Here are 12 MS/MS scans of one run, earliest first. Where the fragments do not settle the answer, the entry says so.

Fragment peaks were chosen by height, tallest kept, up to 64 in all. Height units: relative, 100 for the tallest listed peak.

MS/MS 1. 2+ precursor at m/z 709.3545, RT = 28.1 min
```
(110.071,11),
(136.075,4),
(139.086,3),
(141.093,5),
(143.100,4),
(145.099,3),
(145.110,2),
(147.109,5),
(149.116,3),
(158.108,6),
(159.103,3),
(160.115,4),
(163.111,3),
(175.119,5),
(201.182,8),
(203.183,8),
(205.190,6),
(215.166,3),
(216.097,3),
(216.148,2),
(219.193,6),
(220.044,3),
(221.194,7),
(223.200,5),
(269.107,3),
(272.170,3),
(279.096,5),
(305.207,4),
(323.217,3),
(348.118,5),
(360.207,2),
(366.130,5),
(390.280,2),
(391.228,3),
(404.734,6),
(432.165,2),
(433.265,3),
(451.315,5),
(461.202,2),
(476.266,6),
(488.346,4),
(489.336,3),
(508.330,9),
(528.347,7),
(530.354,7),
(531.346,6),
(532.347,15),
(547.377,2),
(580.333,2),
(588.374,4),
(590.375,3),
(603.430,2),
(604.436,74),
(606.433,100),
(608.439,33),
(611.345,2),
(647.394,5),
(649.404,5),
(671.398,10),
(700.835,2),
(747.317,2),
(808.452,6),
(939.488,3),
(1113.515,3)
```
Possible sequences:
1) YDSIMHYGK[iTRAQ8plex] [0.99]
Modifications: an iTRAQ 8-plex tag on K9
Mass error: -4.9 ppm
Protein match: Metalloendopeptidase (C7M84_016044, A0A423SP21)
Location: 73-81
Residues whose order the peaks leave open: Y1-D2
Fragment assignments:
| m/z | ion |
|---|---|
| 110.071 | imm. H |
| 671.398 | y_3 |
| 508.330 | y_2 |
| 404.734 | y_4 2+ |
| 808.452 | y_4 |
| 366.130 | b_3 |
| 451.315 | y_1 |
| 348.118 | b_3-H2O |
| 279.096 | b_2 |
| 136.075 | imm. Y |
| 939.488 | y_5 |
| 461.202 | b_4-H2O |
| 700.835 | p-NH3 2+ |
| 747.317 | b_6 |

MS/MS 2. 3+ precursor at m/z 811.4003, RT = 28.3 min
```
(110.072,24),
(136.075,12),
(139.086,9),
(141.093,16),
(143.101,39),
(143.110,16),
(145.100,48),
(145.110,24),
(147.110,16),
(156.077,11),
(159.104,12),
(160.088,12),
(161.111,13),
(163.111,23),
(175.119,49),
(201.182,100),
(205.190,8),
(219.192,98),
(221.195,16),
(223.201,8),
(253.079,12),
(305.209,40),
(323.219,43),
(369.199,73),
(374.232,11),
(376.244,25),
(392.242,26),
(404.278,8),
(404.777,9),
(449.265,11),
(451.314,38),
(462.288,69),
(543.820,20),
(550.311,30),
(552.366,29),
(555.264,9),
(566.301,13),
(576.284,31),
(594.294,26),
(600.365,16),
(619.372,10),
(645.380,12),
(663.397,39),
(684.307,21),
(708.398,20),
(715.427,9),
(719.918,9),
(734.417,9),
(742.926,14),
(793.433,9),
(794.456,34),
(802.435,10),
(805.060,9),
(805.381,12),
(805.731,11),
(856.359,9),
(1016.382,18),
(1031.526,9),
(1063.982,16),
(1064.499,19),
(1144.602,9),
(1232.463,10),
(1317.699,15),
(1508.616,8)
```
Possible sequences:
1) [iTRAQ8plex]-AK[iTRAQ8plex]DYLTDC[Carbamidomethyl]GDEADGHR with an M+1 precursor [0.99]
Modifications: an iTRAQ 8-plex tag on the N-terminus, an iTRAQ 8-plex tag on K2 and carbamidomethylation on C8
Protein match: Uncharacterized protein (C7M84_000313, A0A423TWU9)
Location: 37-52
Residues whose order the peaks leave open: T6-D7, G9-D10, A12-D13, G14-H15
Fragment assignments:
| m/z | ion |
|---|---|
| 369.199 | y_3 |
| 462.288 | b_3 2+ |
| 175.119 | y_1 |
| 376.244 | b_1 |
| 110.072 | imm. H |
| 684.307 | y_6 |
| 543.820 | b_4 2+ |
| 708.398 | b_7 2+ |
| 1016.382 | y_9 |
| 600.365 | b_5 2+ |
| 805.381 | p-NH3 3+ |
| 136.075 | imm. Y |
| 1232.463 | y_11 |
| 856.359 | y_8 |
| 555.264 | y_5 |
| 404.777 | b_2 2+ |
| 805.060 | p-H2O 3+ |
| 1508.616 | y_13 |

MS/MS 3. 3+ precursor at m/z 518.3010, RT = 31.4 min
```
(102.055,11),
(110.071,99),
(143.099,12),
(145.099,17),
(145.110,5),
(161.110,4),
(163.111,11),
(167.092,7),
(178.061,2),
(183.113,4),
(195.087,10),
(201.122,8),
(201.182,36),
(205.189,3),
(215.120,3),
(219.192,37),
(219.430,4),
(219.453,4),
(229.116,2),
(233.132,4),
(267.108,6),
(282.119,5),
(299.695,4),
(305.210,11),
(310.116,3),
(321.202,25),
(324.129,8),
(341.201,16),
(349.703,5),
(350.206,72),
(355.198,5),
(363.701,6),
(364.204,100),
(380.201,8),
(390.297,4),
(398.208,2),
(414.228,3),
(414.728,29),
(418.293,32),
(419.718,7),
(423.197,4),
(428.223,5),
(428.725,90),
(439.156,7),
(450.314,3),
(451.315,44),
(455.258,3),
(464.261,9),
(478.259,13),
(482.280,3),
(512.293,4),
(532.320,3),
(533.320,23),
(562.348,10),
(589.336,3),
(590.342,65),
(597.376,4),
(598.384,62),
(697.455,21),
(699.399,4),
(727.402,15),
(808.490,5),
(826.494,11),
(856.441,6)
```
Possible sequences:
1) [iTRAQ8plex]-LN[Deamidated]GHEVFK[iTRAQ8plex] [0.99]
Modifications: an iTRAQ 8-plex tag on the N-terminus, deamidation on N2 and an iTRAQ 8-plex tag on K8
Mass error: -3.8 ppm
Residues whose order the peaks leave open: none
Fragment assignments:
| m/z | ion |
|---|---|
| 364.204 | b_4 2+ |
| 110.071 | imm. H |
| 428.725 | b_5 2+ |
| 590.342 | b_3 |
| 598.384 | y_2 |
| 451.315 | y_1 |
| 418.293 | b_1 |
| 533.320 | b_2 |
| 697.455 | y_3 |
| 727.402 | b_4 |
| 478.259 | b_6 2+ |
| 826.494 | y_4 |
| 102.055 | imm. E |
| 305.210 | cleaved tag |
| 195.087 | int(GH) |
| 562.348 | a_3 |
| 201.122 | int(EV-CO) |
| 324.129 | int(GHE) |
| 167.092 | int(GH-CO) |
| 419.718 | b_5-H2O 2+ |
| 439.156 | int(N[Deamidated]GHE) |
| 856.441 | b_5 |
| 267.108 | int(HE) |
| 808.490 | y_4-H2O |
| 355.198 | b_4-H2O 2+ |
| 299.695 | y_2 2+ |
| 390.297 | a_1 |
| 423.197 | int(GHEV) |
| 512.293 | p-H2O 3+ |
| 310.116 | int(N[Deamidated]GH) |
| 482.280 | y_5 2+ |
| 229.116 | int(EV) |

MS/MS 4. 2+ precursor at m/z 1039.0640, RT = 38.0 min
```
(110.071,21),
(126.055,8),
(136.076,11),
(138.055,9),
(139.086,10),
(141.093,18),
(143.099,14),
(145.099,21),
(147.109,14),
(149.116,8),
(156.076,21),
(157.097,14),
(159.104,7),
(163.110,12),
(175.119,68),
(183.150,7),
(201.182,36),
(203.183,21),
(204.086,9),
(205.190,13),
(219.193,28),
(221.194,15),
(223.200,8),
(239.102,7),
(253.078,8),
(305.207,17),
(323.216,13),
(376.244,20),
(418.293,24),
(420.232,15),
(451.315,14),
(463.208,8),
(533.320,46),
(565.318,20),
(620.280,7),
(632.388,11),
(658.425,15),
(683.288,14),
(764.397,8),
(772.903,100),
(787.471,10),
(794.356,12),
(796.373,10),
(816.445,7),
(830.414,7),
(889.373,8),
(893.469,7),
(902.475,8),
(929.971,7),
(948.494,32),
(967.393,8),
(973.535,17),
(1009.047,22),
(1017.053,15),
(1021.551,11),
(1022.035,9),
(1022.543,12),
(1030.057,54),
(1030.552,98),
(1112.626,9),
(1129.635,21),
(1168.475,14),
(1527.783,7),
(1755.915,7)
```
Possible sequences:
1) [iTRAQ8plex]-IDVSNN[Deamidated]RGEEVLATVR [0.98]
Modifications: an iTRAQ 8-plex tag on the N-terminus and deamidation on N6
Mass error: +0.8 ppm
Residues whose order the peaks leave open: S4-N6, G8-E9, V11-L12, A13-T14
Fragment assignments:
| m/z | ion |
|---|---|
| 772.903 | y_14 2+ |
| 1030.552 | p-NH3 2+ |
| 175.119 | y_1 |
| 1030.057 | p-H2O 2+ |
| 533.320 | b_2 |
| 948.494 | b_6 |
| 418.293 | b_1 |
| 1129.635 | y_10 |
| 565.318 | y_10 2+ |
| 973.535 | y_9 |
| 658.425 | y_6 |
| 632.388 | b_3 |
| 787.471 | y_7 |
| 1112.626 | y_10-NH3 |
| 902.475 | b_14 2+ |
| 764.397 | y_14-NH3 2+ |
| 830.414 | y_15 2+ |
| 1527.783 | y_14-NH3 |
| 893.469 | b_14-H2O 2+ |
| 816.445 | b_12 2+ |

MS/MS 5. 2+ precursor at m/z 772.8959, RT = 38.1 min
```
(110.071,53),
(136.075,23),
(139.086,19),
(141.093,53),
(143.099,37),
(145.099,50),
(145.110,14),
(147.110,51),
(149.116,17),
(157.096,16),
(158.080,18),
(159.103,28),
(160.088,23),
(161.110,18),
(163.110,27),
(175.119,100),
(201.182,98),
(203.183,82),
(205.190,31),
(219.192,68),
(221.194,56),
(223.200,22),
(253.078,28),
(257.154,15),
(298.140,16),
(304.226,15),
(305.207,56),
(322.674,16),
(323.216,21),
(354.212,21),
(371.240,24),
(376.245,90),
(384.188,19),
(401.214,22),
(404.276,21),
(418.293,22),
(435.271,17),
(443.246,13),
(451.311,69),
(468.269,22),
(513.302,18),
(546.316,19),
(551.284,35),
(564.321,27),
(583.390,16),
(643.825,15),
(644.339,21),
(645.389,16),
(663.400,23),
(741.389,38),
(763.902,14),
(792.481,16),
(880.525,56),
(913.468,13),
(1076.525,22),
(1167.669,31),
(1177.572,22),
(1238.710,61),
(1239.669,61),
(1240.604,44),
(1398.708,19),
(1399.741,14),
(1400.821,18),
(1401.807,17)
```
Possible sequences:
1) [iTRAQ8plex]-YSQMVMVPER with an M+1 precursor [0.50]
Fragment assignments:
| m/z | ion |
|---|---|
| 175.119 | y_1 |
| 136.075 | imm. Y |
| 468.269 | b_1 |
| 401.214 | y_3 |
| 1076.525 | y_9 |
| 384.188 | y_3-NH3 |
| 913.468 | b_5 |

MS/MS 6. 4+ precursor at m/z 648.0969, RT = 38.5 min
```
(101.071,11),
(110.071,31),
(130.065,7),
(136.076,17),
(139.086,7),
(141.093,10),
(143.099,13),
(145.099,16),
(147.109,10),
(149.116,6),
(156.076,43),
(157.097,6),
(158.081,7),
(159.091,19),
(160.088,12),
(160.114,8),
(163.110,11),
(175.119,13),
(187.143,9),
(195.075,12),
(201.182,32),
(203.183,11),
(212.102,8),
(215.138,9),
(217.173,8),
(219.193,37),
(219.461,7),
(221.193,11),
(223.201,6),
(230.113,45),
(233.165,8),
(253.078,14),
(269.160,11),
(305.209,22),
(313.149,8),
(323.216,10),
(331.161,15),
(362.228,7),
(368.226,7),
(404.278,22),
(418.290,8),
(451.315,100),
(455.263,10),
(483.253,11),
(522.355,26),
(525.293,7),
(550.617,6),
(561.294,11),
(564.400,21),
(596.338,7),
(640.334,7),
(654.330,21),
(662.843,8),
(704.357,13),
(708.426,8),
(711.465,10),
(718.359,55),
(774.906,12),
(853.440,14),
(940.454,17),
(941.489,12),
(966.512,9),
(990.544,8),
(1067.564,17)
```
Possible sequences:
1) [iTRAQ8plex]-GYVERPDGEQITNDFLK[iTRAQ8plex] [0.99]
Modifications: an iTRAQ 8-plex tag on the N-terminus and an iTRAQ 8-plex tag on K17
Mass error: -4.3 ppm
Protein match: Putative sarcosine dehydrogenase, mitochondrial isoform 1 (C7M84_018320, A0A3R7NQ54)
Location: 657-673
Residues whose order the peaks leave open: V3-R5, P6-D7, G8-E9, T12-D14
Fragment assignments:
| m/z | ion |
|---|---|
| 451.315 | y_1 |
| 718.359 | b_10 2+ |
| 305.209 | cleaved tag |
| 654.330 | b_9 2+ |
| 564.400 | y_2 |
| 136.076 | imm. Y |
| 774.906 | b_11 2+ |
| 101.071 | imm. Q |
| 561.294 | b_7 2+ |
| 455.263 | b_5 2+ |
| 711.465 | y_3 |
| 362.228 | b_1 |
| 525.293 | b_2 |

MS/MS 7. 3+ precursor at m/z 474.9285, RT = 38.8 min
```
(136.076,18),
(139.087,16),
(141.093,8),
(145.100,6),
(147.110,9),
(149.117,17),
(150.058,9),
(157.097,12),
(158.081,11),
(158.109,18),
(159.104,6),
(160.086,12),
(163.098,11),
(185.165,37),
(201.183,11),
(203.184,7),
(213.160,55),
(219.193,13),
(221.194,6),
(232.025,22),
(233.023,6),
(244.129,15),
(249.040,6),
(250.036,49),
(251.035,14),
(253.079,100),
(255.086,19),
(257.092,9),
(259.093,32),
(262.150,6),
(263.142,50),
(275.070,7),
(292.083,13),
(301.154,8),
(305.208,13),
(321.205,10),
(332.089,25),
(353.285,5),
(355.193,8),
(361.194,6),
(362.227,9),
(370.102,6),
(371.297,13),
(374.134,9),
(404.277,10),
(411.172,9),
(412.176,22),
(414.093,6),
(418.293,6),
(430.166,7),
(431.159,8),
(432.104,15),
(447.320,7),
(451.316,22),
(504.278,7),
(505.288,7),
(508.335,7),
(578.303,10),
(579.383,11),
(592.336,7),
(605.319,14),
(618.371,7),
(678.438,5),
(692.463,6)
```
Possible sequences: not identified

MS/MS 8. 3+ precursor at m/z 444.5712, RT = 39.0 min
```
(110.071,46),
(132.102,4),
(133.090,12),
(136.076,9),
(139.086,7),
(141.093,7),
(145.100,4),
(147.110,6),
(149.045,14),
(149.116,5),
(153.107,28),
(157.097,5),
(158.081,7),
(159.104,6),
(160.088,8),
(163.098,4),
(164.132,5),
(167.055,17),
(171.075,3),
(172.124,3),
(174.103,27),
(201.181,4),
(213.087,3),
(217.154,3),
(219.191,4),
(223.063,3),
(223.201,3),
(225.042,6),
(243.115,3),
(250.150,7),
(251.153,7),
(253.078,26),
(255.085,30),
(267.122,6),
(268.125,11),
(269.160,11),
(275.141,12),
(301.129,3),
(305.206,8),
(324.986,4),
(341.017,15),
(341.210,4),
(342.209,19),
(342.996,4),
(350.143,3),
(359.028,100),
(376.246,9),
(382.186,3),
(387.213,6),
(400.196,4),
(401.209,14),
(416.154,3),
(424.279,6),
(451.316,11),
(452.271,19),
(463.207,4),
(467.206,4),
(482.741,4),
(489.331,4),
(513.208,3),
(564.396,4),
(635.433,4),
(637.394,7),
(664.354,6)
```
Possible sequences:
1) [iTRAQ8plex]-FPDHYVHL [0.60]
Fragment assignments:
| m/z | ion |
|---|---|
| 110.071 | imm. H |
| 452.271 | b_1 |
| 401.209 | b_4 2+ |
| 269.160 | y_2 |
| 136.076 | imm. Y |
| 664.354 | b_3 |
| 424.279 | a_1 |
| 482.741 | b_5 2+ |
| 132.102 | y_1 |

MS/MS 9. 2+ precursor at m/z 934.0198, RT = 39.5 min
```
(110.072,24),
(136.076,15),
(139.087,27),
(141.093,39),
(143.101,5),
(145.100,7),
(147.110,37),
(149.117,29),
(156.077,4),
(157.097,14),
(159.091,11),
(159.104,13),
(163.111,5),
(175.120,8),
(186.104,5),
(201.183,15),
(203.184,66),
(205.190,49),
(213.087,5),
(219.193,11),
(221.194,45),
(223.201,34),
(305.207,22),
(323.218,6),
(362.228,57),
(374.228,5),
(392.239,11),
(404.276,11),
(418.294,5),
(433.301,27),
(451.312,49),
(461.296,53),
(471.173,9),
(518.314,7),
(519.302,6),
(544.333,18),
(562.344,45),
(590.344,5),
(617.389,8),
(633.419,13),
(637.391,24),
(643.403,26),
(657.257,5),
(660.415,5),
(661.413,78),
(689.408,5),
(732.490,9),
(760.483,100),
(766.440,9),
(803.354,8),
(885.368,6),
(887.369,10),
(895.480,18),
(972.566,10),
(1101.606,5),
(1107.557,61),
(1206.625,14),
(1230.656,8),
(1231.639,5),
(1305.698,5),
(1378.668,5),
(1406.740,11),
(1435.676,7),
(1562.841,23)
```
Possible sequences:
1) [iTRAQ8plex]-GVTVVPDEEWK[iTRAQ8plex] [0.99]
Modifications: an iTRAQ 8-plex tag on the N-terminus and an iTRAQ 8-plex tag on K11
Mass error: -5.2 ppm
Protein match: Uncharacterized protein (C7M84_004809, A0A423TJE9)
Location: 67-77
Residues whose order the peaks leave open: P6-D7
Fragment assignments:
| m/z | ion |
|---|---|
| 760.483 | b_5 |
| 661.413 | b_4 |
| 1107.557 | y_6 |
| 362.228 | b_1 |
| 461.296 | b_2 |
| 451.312 | y_1 |
| 562.344 | b_3 |
| 433.301 | a_2 |
| 643.403 | b_4-H2O |
| 637.391 | y_2 |
| 544.333 | b_3-H2O |
| 895.480 | y_4 |
| 1206.625 | y_7 |
| 633.419 | a_4 |
| 1406.740 | y_9 |
| 159.091 | imm. W |
| 972.566 | b_7 |
| 471.173 | int(PDEE) |
| 732.490 | a_5 |
| 766.440 | y_3 |
| 1230.656 | b_9 |
| 1305.698 | y_8 |
| 213.087 | int(PD) |
| 1101.606 | b_8 |

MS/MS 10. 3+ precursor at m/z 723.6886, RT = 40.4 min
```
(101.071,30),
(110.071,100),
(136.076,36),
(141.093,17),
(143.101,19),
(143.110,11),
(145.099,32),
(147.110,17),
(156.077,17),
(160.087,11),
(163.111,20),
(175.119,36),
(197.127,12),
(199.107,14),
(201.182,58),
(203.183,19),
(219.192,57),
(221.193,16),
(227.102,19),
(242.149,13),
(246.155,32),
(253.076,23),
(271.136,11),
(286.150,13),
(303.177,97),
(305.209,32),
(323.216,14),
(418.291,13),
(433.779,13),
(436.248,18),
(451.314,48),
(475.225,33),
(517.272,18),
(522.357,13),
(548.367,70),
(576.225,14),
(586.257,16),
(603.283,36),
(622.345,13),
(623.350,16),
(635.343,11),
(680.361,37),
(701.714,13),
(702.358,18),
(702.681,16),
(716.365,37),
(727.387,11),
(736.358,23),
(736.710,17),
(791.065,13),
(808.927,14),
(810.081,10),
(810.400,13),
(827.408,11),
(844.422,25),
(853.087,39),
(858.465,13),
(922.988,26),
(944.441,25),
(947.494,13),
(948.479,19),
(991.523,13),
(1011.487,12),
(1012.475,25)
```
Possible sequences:
1) [iTRAQ8plex]-MEGNFQLTPNTN[Deamidated]GVDAR [0.55]
2) [iTRAQ8plex]-MEGNFQLTPN[Deamidated]TNGVDAR [0.05]
Fragment assignments, taking the likeliest candidate:
| m/z | ion |
|---|---|
| 175.119 | y_1 |
| 246.155 | y_2 |
| 101.071 | imm. Q |
| 944.441 | y_9 |
| 736.358 | b_4 |
| 436.248 | b_1 |
| 517.272 | y_5 |
| 1011.487 | b_6 |

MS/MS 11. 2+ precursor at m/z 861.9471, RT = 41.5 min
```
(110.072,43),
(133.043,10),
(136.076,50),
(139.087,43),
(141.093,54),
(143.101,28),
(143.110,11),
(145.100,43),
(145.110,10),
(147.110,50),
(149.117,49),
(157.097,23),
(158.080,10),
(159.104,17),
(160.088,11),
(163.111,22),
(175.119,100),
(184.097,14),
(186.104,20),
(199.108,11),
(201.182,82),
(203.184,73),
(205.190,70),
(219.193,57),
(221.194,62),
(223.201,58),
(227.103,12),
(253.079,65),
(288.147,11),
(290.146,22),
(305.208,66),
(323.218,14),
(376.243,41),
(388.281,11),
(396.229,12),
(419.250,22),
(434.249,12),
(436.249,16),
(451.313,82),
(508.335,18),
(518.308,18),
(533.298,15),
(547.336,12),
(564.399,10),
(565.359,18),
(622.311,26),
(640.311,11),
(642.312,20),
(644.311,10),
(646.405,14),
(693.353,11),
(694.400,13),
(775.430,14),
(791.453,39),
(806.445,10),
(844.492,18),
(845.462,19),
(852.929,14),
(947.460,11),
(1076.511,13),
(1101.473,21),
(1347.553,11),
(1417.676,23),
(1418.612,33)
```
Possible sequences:
1) [iTRAQ8plex]-NNLEMVANLEDR with an M+1 precursor [0.75]
Fragment assignments:
| m/z | ion |
|---|---|
| 175.119 | y_1 |
| 419.250 | b_1 |
| 290.146 | y_2 |
| 533.298 | b_2 |
| 775.430 | b_4 |
| 852.929 | p-NH3 2+ |
| 1076.511 | y_9 |
| 947.460 | y_8 |

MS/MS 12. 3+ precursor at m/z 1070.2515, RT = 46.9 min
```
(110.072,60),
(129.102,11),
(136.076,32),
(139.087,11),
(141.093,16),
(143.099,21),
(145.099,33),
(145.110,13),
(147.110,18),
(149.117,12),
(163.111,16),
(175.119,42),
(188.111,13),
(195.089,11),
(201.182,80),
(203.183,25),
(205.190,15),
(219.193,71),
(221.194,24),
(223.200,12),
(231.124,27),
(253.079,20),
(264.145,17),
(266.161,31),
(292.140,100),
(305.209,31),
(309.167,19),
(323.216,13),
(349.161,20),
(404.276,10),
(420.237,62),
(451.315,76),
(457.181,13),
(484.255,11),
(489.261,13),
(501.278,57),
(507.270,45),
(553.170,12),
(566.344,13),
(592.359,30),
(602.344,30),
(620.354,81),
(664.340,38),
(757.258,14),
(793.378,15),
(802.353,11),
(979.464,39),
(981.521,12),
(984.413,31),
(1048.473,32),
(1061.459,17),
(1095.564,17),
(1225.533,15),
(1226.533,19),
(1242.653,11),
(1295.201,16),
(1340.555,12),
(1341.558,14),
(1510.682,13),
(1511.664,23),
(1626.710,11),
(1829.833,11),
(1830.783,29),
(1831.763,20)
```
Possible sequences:
1) [iTRAQ8plex]-DSLPPYTVEDLK[iTRAQ8plex]FN[Deamidated]EVSVDK[iTRAQ8plex] [0.55]
Fragment assignments:
| m/z | ion |
|---|---|
| 620.354 | b_3 |
| 451.315 | y_1 |
| 420.237 | b_1 |
| 507.270 | b_2 |
| 136.076 | imm. Y |
| 305.209 | cleaved tag |
| 592.359 | a_3 |
| 602.344 | b_3-H2O |
| 1095.564 | y_7 |
| 1295.201 | y_17 2+ |
| 489.261 | b_2-H2O |
| 566.344 | y_2 |
| 1242.653 | y_8 |

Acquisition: Material from Penaeus vannamei was analysed. The sample: material: hepatopancreas; treatment: white spot syndrome virus infection; time: 12 h post infection. The proteins had been digested by trypsin. Source instrument: Q Exactive HF.